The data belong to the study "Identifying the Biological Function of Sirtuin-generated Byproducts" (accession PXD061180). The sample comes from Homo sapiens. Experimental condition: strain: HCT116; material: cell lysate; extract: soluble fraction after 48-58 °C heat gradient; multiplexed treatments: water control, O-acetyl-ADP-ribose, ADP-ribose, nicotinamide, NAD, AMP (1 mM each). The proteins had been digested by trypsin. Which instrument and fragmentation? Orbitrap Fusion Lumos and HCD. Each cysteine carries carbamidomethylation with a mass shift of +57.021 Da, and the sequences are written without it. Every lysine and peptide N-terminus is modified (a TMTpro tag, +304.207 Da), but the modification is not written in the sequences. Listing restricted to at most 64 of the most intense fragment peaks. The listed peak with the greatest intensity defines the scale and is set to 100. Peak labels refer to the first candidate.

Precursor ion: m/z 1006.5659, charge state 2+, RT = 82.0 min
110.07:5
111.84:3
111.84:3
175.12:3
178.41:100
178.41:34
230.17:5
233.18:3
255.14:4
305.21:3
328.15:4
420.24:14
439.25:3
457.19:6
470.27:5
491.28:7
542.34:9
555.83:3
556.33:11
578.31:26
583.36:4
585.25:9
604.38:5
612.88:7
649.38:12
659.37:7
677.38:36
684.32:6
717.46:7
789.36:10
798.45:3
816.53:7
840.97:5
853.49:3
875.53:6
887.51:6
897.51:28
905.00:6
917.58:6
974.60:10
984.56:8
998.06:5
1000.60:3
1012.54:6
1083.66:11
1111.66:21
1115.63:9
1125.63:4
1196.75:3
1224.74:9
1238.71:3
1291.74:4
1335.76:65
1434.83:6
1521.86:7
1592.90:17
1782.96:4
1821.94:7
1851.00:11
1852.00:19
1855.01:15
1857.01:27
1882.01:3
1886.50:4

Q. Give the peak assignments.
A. {"175.12": "y1", "470.27": "y4", "583.36": "y5", "798.45": "y7", "897.51": "y8", "1012.54": "y9", "1125.63": "y10", "1238.71": "y11", "1335.76": "y12", "1434.83": "y13", "1521.86": "y14", "1592.90": "y15", "420.24": "b1", "491.28": "b2", "578.31": "b3", "677.38": "b4", "887.51": "b6", "1000.60": "b7", "1115.63": "b8", "255.14": "y2-NH3", "659.37": "b4-H2O", "649.38": "a4", "998.06": "p-NH3^2", "439.25": "internal PLID", "305.21": "tag ion"}

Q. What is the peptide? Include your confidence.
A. DASVPLIDVTNLPTPR [90%]

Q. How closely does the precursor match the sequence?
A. m/z calculated: 1006.5710. Resulting error: -5.1 ppm.

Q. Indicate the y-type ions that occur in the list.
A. y1, y4, y5, y7, y8, y9, y10, y11, y12, y13, y14 and y15.